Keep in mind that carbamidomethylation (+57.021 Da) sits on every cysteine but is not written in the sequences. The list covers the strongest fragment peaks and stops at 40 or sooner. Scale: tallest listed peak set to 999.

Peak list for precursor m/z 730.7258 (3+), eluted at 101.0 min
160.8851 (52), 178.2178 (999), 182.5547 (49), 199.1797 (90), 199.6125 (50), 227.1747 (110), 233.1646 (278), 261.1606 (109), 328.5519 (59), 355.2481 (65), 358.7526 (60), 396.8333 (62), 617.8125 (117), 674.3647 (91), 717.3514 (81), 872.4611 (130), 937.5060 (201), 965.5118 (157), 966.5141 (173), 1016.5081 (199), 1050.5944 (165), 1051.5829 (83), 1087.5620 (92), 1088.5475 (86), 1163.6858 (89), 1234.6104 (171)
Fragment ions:
233.1646,a2
937.5060,y8
1050.5944,y9
965.5118,y17^2+
872.4611,y15^2+
261.1606,b2
1163.6858,y10
ID: FLSVSFMSQLLSSNNFLKK
Assignment confidence: high, 90%
Close rivals: n/a
Modified residues: none
Elemental formula: C101H160N24O28S
Error: +0.0 ppm
From protein: HEAT repeat-containing protein 1 (HEATR1, Q9H583)
Location: 1515-1533
Measured neutral mass: 2189.156 Da

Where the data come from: The material is from Homo sapiens. Experimental condition: strain: HEK293T; material: cells; genotype: mysterin RING finger mutant (H4014N) overexpression; extract: K-ε-GG ubiquitin remnant peptide enrichment. Proteolytic enzyme: trypsin. Run on Orbitrap Fusion Lumos, fragmented with HCD.